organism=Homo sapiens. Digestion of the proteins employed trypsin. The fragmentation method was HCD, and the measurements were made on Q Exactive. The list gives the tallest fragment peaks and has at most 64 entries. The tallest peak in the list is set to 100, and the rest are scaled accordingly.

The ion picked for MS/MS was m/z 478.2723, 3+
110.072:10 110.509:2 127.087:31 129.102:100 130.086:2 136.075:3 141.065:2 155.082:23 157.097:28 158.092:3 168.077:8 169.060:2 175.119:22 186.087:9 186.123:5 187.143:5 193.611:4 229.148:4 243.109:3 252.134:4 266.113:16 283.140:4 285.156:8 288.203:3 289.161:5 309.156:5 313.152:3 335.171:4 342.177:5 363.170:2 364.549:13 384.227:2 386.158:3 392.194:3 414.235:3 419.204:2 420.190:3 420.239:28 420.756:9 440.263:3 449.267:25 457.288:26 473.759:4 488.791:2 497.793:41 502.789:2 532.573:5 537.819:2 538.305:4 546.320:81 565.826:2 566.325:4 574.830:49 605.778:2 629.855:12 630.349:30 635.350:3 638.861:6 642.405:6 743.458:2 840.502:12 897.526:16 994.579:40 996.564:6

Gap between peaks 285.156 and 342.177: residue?
It works out to 57.021, which fits glycine (G) (residue mass 57.021).

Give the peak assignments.
y(1)	175.119
y(4)	457.288
y(4)++	229.148
y(6)	642.405
y(7)	743.458
y(8)	840.502
y(8)++	420.756
y(9)	897.526
y(9)++	449.267
y(10)	994.579
y(10)++	497.793
y(11)++	546.320
y(12)++	574.830
y(13)++	638.861
b(2)	157.097
b(3)	285.156
b(4)	342.177
b(14)++	629.855
y(1)-NH3	158.092
y(4)-NH3	440.263
y(10)-H2O++	488.791
y(12)-H2O++	565.826
y(13)-NH3++	630.349
a(2)	129.102
GP-CO internal	127.087
GP internal	155.082
QG internal	186.087
GK internal	186.123
GPP internal	252.134
QGP internal	283.140
GPPG internal	309.156
GPTG internal	313.152
PTGK internal	384.227

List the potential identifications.
GVQGPPGPTGKPGKR
Assignment confidence: 0.99

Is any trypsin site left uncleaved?
n = 1; after K14.

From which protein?
Collagen alpha-1(XI) chain (COL11A1, P12107), residues 565 to 579.

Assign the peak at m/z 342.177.
The signal at m/z 342.177 corresponds to b(4), namely the first 4 residues (GVQG), charge 1+.

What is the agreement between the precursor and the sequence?
The calculated value is m/z 478.2722, and the resulting error is +0.3 ppm.